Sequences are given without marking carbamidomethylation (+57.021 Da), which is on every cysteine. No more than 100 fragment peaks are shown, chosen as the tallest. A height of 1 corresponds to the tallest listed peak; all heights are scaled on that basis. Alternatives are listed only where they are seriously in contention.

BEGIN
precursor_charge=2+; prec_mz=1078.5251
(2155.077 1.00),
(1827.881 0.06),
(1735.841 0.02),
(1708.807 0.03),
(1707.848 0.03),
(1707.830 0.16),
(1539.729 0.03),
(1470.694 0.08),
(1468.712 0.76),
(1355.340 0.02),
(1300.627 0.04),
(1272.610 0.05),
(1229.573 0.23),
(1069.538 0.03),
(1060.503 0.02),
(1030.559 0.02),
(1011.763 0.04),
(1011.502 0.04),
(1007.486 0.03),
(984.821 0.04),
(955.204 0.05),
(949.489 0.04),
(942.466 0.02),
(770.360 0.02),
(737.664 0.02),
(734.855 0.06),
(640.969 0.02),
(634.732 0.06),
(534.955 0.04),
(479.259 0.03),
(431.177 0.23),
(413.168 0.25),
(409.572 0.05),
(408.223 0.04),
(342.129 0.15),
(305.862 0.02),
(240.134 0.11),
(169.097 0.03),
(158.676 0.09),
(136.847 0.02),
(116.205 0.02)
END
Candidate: [Gln->pyro-Glu]-QTHVAPAAPEARPGGAWWDR (0.60)
Precursor neutral mass: 2155.036 Da
Annotated peaks:
- y13, 1468.712
- y16, 1707.830
- APA internal, 240.134
- y13^2, 734.855
- y11, 1300.627
- y14, 1539.729
- p-18^2, 1069.538

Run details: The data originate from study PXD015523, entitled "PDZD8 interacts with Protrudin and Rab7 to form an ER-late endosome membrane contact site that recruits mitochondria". Organism: Homo sapiens. The sample: strain: HCT116; material: cells; treatment: DSP crosslinking; extract: immunoprecipitation, on-bead tryptic digest. Protein cleavage by trypsin. Analysis was carried out on Q Exactive Plus. Fragment m/z values are singly charged equivalents where a charge could be assigned, and as recorded otherwise.